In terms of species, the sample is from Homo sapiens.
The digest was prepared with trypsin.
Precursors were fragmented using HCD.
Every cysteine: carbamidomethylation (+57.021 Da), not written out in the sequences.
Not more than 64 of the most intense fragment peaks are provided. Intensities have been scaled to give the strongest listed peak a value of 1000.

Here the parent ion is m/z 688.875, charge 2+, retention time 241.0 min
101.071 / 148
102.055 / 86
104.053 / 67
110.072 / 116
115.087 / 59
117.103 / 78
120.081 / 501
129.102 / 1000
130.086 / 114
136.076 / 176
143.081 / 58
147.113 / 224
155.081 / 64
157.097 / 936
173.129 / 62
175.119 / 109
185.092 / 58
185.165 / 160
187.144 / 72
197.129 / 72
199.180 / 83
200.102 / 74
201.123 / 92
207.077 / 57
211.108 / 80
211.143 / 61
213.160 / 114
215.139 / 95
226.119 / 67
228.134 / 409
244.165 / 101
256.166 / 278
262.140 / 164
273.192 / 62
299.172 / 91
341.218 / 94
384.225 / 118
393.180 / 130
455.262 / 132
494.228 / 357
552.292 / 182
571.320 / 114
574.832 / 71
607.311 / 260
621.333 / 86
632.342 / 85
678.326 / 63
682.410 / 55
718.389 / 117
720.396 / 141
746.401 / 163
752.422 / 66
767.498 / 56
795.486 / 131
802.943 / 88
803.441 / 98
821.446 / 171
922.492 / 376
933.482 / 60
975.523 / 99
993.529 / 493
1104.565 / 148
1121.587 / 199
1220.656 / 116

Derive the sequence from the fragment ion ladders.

With a charge of 2+, the precursor at m/z 688.875 amounts to 1375.735 Da as a neutral molecule.

Reading the y ions from the C-terminus, with water plus a proton (19.018) as the start:
y1 147.113: +128.095 = K
y2 262.140: +115.027 = D
y3 393.180: +131.040 = M
y4 494.228: +101.048 = T
y5 607.311: +113.083 = L/I
y6 720.396: +113.085 = L/I
y7 821.446: +101.050 = T
y8 922.492: +101.046 = T
y9 993.529: +71.037 = A
y10 1121.587: +128.058 = Q
y11 1220.656: +99.069 = V
The whole peptide (MH+) lies 156.09 above the last y ion, matching possibly R, or G + V

b ions: N-terminus first, starting mass one proton (1.007):
b(n) 157.097: +156.090 = possibly R, or G + V
b(n) 256.166: +99.069 = V
b(n) 384.225: +128.059 = Q
b(n) 455.262: +71.037 = A

These singly charged ions give only part of the sequence: [156.090]VQATTLLTMDK. Leu and Ile weigh the same, so both are written L.

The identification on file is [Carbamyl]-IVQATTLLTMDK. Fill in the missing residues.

The gap of 156.090 is [Carbamyl]-I, calculated 156.090.
Whole peptide: calculated 1375.738 Da, measured 1375.735.

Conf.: 90%
Peak labels: 101.071 -> imm Q; 104.053 -> imm M; 129.102 -> a1; 130.086 -> y1-NH3; 147.113 -> y1; 157.097 -> b1; 187.144 -> internal TL-CO; 197.129 -> internal TL-H2O; 200.102 -> internal QA; 215.139 -> internal TL; 228.134 -> internal VQ; 256.166 -> b2; 262.140 -> y2; 299.172 -> internal VQA; 384.225 -> b3; 393.180 -> y3; 455.262 -> b4; 494.228 -> y4; 552.292 -> y10-H2O 2+; 607.311 -> y5; 720.396 -> y6; 821.446 -> y7; 922.492 -> y8; 975.523 -> y9-H2O; 993.529 -> y9; 1104.565 -> y10-NH3; 1121.587 -> y10; 1220.656 -> y11